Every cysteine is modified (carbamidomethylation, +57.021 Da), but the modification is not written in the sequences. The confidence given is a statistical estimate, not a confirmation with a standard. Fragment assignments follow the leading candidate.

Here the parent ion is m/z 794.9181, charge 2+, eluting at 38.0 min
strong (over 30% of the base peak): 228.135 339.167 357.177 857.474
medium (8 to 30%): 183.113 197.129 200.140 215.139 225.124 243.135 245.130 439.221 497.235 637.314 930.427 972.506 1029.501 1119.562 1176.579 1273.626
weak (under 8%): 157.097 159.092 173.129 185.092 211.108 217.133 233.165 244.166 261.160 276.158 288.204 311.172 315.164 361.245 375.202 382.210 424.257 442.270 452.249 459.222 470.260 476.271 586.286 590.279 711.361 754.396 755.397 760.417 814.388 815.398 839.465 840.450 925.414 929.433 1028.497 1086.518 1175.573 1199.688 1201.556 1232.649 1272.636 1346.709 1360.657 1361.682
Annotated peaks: 361.245 y3 +TLK; 476.271 y4 +D; 760.417 y7 +GNI; 857.474 y8 +P; 972.506 y9 +D; 1119.562 y10 +F; 1232.649 y11 +L; 1346.709 y12 +N; 243.135 b2 +EI; 357.177 b3 +N; 470.260 b4 +L; 839.465 y8-H2O; 840.450 y8-NH3; 225.124 b2-H2O; 339.167 b3-H2O; 452.249 b4-H2O; 215.139 a2; 442.270 a4; 233.165 internal LF-CO; 261.160 internal LF; 375.202 internal NLF; 382.210 internal PGNI; 497.235 internal PGNID
Proposed peptide: EINLFDPGNIDTLK, 99%
Modifications: none; Theoretical neutral mass: 1587.8144 Da; Precursor error: +4.5 ppm; Share of listed intensity explained: 53%; Measured neutral mass: 1587.822 Da
Likely interfering peptide: LNSPFVDDLFYEK (2+, m/z 793.89): 228.135 b2; 276.158 y2; 315.164 b3; 439.221 y3; 586.286 y4; 1028.497 y8

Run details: Sample details: organism: Plasmodium falciparum; strain: NF54; extract: streptavidin pull-down of biotinylated proteins; method: nanoLC-MS/MS Orbitrap Exploris 480 DDA positive mode. Digestion enzyme: trypsin. Fragmentation = HCD.